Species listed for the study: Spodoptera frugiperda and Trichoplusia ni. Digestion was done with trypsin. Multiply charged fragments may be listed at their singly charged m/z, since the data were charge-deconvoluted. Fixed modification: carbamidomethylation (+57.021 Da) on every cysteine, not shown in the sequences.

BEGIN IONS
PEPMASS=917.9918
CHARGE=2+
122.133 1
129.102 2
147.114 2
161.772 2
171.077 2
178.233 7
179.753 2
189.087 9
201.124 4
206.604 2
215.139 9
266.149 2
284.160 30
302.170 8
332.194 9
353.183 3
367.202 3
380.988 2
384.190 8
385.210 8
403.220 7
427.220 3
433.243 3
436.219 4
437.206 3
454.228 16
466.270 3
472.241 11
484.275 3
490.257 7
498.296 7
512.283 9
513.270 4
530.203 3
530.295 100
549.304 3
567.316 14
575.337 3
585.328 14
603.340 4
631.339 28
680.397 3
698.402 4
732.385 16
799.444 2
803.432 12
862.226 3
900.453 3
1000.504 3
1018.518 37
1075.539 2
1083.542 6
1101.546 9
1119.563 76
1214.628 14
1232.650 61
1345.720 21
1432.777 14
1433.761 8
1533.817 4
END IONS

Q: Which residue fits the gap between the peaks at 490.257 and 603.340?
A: The peaks are 113.083 apart, matching leucine or isoleucine (L/I) with residue mass 113.084.

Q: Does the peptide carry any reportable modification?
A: No, nothing to report.

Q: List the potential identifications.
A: STLTSLLTTNATTPTGQK [99%]

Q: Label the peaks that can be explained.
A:
y5 530.30
y11 1119.56
y12 1232.65
y10 1018.52
b3-H2O 284.16
y6 631.34
y13 1345.72
y7 732.39
y14 1432.78
y12-H2O 1214.63
b6-H2O 585.33
y8 803.43
b5-H2O 472.24
int. TL 215.14
y3 332.19
y5-H2O 512.28
y11-H2O 1101.55
b2 189.09
int. PTGQ 384.19
b4-H2O 385.21
b3 302.17
b4 403.22
b5 490.26
y5-NH3 513.27
b6 603.34
y15 1533.82
int. SL 201.12
b7-H2O 698.40
y4 433.24
y10-H2O 1000.50
y9-NH3 900.45
b8-H2O 799.44
y1 147.11
b2-H2O 171.08
y1-H2O 129.10

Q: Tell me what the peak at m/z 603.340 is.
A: The ion at m/z 603.340 is b6, corresponding to the first 6 residues (STLTSL), charge 1+.